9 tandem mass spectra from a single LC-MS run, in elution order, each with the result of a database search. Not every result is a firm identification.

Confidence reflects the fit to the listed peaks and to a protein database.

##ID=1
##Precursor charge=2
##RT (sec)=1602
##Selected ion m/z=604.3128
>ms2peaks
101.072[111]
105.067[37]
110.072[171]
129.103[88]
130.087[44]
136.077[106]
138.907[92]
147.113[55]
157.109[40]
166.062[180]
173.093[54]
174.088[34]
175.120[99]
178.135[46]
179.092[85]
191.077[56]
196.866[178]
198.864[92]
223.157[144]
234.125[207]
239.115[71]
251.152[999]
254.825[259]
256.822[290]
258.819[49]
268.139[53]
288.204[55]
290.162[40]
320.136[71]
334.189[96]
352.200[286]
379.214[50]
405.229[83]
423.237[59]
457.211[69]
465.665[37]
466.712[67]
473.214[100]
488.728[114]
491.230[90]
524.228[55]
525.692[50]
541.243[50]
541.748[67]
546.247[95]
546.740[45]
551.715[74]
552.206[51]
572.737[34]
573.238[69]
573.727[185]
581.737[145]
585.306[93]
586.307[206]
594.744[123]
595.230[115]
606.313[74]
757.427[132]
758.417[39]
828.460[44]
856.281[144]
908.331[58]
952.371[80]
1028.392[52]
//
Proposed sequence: YSQAPKDEIR picked at isotope +1
Certainty: possible
Interpreted peaks: 101.072 immonium Q | 136.077 immonium Y | 157.109 y1-18 | 175.120 y1 | 288.204 y2 | 379.214 y6(2+) | 757.427 y6 | 828.460 y7

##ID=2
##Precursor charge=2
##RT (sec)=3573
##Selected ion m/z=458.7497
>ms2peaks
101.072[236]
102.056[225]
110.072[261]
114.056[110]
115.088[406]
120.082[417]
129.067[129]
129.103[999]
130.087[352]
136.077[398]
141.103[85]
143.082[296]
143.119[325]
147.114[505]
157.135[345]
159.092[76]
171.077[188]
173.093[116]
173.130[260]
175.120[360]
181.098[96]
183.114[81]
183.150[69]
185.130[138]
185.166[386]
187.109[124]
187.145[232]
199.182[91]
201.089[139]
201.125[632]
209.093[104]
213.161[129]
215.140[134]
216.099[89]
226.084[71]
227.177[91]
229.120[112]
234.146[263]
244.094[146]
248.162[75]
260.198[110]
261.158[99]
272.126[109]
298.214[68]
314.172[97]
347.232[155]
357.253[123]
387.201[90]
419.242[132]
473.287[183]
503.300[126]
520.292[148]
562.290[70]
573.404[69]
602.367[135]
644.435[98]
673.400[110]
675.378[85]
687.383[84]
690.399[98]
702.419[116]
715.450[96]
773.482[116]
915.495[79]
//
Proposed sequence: EPGITPFR
Certainty: unlikely
Not ruled out: QDSIANIR [unlikely]
More than one peptide fits the precursor and some of the fragments.
Interpreted peaks for the leading candidate: 102.056 a1 | 120.082 immonium F | 175.120 y1 | 209.093 b2-18 | 419.242 y3 | 520.292 y4 | 690.399 y6

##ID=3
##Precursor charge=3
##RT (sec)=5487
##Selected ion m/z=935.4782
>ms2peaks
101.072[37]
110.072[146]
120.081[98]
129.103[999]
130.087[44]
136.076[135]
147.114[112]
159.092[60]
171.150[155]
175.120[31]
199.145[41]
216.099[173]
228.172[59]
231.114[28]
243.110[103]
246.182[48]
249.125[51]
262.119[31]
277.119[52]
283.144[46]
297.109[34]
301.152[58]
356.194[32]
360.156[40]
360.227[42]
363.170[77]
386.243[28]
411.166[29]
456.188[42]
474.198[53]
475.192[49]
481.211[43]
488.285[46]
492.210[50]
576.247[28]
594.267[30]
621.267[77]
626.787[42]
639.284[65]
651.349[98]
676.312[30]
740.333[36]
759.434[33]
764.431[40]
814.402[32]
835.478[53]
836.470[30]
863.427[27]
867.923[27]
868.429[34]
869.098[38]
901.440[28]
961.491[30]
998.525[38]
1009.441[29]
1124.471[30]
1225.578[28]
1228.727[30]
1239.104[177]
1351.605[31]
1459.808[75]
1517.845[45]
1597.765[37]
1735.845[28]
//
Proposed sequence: VVKPDSASVWHEDVQQYAIYQNVK picked at isotope +1
Certainty: confident
Calculated mass: 2802.3977 Da; Protein's organism: Candida albicans
Interpreted peaks: 101.072 immonium Q | 110.072 immonium H | 129.103 y1-18 | 130.087 y1-17 | 136.076 immonium Y | 147.114 y1 | 159.092 immonium W | 171.150 a2 | 199.145 b2 | 228.172 y2-18 | 246.182 y2 | 356.194 internal VQQ | 360.227 y3 | 363.170 internal QYA | 488.285 y4 | 651.349 y5 | 764.431 y6 | 835.478 y7 | 867.923 y14(2+) | 868.429 y14(2+) M+1 | 869.098 y22(3+) | 998.525 y8 | 1239.104 y21(2+) | 1597.765 y13

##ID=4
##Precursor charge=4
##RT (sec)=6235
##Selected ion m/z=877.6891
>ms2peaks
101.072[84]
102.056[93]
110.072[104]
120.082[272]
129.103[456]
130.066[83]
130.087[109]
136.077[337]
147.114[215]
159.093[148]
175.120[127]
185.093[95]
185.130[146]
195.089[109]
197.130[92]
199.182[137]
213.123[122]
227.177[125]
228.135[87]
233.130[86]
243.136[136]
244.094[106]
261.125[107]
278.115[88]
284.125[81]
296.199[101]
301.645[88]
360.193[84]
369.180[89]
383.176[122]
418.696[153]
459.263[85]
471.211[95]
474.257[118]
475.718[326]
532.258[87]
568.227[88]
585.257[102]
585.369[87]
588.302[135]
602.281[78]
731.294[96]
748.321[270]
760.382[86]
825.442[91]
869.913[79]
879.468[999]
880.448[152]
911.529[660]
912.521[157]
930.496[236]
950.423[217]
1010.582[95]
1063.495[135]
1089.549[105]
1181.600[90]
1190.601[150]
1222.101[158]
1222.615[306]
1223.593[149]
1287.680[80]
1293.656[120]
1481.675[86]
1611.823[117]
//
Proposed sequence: GHGHVNYANIPSVM[Oxidation]YTHPEVAWVGLNEEQLK picked at isotope +2
Certainty: probable
Calculated mass: 3504.6885 Da; Protein's organism: Candida albicans
Interpreted peaks: 101.072 immonium Q | 102.056 immonium E | 110.072 immonium H | 129.103 y1-18 | 130.087 y1-17 | 136.077 immonium Y | 147.114 y1 | 159.093 immonium W | 195.089 b2 | 301.645 b6(2+) | 383.176 b7(2+) | 418.696 b8(2+) | 475.718 b9(2+) | 532.258 b10(2+) | 585.257 b6-17 | 602.281 b6 | 748.321 b7-17 | 760.382 y6 | 930.496 y8 | 950.423 b9 | 1063.495 b10 | 1222.101 y21(2+) | 1611.823 y14

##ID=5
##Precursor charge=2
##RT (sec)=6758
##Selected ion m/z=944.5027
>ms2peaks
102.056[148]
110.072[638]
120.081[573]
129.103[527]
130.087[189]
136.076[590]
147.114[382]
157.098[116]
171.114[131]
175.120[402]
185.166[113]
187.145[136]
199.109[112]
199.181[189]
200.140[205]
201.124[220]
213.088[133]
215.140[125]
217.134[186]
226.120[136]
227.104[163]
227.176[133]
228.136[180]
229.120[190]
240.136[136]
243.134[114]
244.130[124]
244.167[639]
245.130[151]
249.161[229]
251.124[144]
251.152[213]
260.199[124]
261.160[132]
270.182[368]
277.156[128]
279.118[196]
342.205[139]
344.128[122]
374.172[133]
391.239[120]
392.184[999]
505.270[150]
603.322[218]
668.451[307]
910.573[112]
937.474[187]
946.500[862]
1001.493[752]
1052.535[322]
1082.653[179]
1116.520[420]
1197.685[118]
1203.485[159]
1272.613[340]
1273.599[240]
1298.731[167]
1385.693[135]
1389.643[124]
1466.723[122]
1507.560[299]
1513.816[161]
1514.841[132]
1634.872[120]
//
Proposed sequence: FPESQTDTAIEPLAIVR picked at isotope +1
Certainty: probable
Calculated mass: 1885.9785 Da; Protein's organism: Candida albicans
Interpreted peaks: 102.056 immonium E | 120.081 immonium F | 175.120 y1 | 217.134 a2 | 245.130 b2 | 374.172 b3 | 668.451 y6 | 910.573 y8 | 1082.653 y10 | 1197.685 y11 | 1298.731 y12 | 1513.816 y14

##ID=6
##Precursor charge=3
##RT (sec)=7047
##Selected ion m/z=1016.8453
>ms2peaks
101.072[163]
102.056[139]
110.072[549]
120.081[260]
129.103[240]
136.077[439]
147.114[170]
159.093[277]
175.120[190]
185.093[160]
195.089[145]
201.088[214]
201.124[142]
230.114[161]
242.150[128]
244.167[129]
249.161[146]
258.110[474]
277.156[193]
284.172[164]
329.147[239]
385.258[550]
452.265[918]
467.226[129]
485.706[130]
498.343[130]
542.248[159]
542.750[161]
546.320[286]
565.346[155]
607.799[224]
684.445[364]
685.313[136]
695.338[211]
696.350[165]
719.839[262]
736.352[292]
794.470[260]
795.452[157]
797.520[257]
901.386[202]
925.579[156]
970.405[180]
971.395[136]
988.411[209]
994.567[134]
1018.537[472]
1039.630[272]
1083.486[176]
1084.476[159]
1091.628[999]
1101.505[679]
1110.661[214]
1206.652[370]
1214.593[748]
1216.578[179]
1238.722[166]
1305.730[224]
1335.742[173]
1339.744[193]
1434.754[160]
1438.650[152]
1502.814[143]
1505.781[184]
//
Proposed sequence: HGFTNQTDSLIQEAAEVDPSITQLPAHK picked at isotope +1
Certainty: confident
Calculated mass: 3046.4996 Da; Protein's organism: Candida albicans
Interpreted peaks: 101.072 immonium Q | 102.056 immonium E | 110.072 immonium H | 120.081 immonium F | 129.103 y1-18 | 147.114 y1 | 185.093 internal PS | 195.089 b2 | 201.088 internal EA | 201.124 internal SL | 230.114 internal QT | 242.150 internal IQ | 258.110 internal QE | 284.172 y2 | 329.147 internal QEA | 452.265 y4 | 485.706 b9-18(2+) | 542.248 b10-18(2+) | 542.750 b10-17(2+) | 546.320 y10(2+) | 565.346 y5 | 607.799 b11(2+) | 685.313 b6 | 736.352 b13(2+) | 794.470 y7 | 901.386 b8 | 970.405 b9-18 | 971.395 b9-17 | 988.411 b9 | 994.567 y9 | 1083.486 b10-18 | 1084.476 b10-17 | 1091.628 y10 | 1101.505 b10 | 1206.652 y11 | 1214.593 b11 | 1305.730 y12 | 1434.754 y13 | 1505.781 y14

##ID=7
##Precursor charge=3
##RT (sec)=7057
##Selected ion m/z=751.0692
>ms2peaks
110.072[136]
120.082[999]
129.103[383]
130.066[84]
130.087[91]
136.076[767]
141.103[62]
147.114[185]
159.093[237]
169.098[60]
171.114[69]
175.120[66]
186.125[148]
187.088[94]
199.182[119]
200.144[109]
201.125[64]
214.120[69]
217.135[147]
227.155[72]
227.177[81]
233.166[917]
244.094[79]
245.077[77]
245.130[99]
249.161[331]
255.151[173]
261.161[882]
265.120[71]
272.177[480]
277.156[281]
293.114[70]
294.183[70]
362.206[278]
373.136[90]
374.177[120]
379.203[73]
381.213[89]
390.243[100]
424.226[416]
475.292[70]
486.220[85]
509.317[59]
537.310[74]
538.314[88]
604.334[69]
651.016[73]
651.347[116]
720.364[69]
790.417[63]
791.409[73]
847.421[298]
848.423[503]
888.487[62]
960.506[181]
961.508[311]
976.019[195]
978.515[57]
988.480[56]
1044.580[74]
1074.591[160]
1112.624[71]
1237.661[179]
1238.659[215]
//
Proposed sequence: WIPFEVKDEKDQLQLSFK picked at isotope +1
Certainty: probable
Calculated mass: 2249.1732 Da; Protein's organism: Candida albicans
Interpreted peaks: 120.082 immonium F | 129.103 y1-18 | 130.087 y1-17 | 147.114 y1 | 159.093 immonium W | 272.177 a2 | 277.156 y2-17 | 294.183 y2 | 381.213 y3 | 651.016 y16(3+) | 651.347 y16(3+) M+1 | 961.508 y8-17 | 976.019 y16(2+)

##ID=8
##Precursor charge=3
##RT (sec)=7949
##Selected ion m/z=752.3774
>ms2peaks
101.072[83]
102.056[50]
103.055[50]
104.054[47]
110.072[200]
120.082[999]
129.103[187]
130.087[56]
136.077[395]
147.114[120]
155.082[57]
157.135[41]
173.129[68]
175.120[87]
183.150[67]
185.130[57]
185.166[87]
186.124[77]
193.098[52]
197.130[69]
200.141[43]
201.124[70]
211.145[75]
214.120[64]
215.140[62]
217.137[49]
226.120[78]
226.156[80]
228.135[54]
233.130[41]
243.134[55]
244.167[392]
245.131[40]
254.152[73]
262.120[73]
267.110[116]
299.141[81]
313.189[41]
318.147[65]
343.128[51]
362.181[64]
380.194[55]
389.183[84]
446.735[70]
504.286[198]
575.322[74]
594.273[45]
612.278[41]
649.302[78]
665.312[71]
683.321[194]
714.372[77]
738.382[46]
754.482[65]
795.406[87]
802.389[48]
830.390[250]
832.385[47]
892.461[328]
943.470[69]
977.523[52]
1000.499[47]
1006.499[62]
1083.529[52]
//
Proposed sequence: HELMTAFLGTFNPGYAPYPK picked at isotope +1
Certainty: confident
Calculated mass: 2253.0929 Da; Protein's organism: Candida albicans
Interpreted peaks: 102.056 immonium E | 104.054 immonium M | 110.072 immonium H | 120.082 immonium F | 129.103 y1-18 | 130.087 y1-17 | 136.077 immonium Y | 147.114 y1 | 155.082 internal PG | 215.140 internal EL-28 | 217.137 internal LM-28 | 226.156 y2-18 | 243.134 internal EL | 244.167 y2 | 245.131 internal LM | 262.120 internal FN | 267.110 b2 | 318.147 internal PGY | 362.181 b3-18 | 380.194 b3 | 389.183 internal PGYA | 446.735 y8(2+) | 504.286 y4 | 575.322 y5 | 594.273 b5-18 | 612.278 b5 | 649.302 internal PGYAPY | 665.312 b6-18 | 683.321 b6 | 738.382 y6 | 795.406 y7 | 830.390 b7 | 892.461 y8 | 943.470 b8 | 1000.499 b9 | 1006.499 y9 | 1083.529 b10-18

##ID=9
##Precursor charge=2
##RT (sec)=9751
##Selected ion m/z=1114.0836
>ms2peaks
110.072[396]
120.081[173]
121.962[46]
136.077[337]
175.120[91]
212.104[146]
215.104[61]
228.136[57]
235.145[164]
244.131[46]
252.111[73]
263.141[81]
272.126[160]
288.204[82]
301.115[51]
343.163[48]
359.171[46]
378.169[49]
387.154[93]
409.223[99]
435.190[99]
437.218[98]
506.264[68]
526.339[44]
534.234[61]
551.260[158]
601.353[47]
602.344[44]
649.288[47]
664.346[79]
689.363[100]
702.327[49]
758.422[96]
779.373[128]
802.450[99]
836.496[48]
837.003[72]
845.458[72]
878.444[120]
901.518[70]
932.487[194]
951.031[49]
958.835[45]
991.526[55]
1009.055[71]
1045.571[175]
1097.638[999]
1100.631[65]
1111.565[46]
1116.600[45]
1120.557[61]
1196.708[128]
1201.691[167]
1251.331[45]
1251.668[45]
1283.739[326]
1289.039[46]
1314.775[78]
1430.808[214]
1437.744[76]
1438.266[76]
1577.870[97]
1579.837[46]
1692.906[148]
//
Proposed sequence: YVDGVDFFSVPVVLSQGEIR picked at isotope +1
Certainty: confident
Calculated mass: 2225.1368 Da; Protein's organism: Candida albicans
Interpreted peaks: 120.081 immonium F | 136.077 immonium Y | 175.120 y1 | 215.104 internal VD | 235.145 a2 | 263.141 b2 | 272.126 internal VDG | 288.204 y2 | 378.169 b3 | 387.154 internal DGVD | 435.190 b4 | 649.288 b6 | 689.363 y6 | 802.450 y7 | 901.518 y8 | 1097.638 y10 | 1196.708 y11 | 1283.739 y12 | 1430.808 y13 | 1577.870 y14 | 1692.906 y15

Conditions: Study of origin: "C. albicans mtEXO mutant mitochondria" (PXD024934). Organism of origin: Candida albicans. Sample conditions: material: isolated mitochondria; extract: FASP trypsin digest. Peptides were produced with trypsin as the protease. Data were collected with HCD fragmentation on LTQ Orbitrap Elite.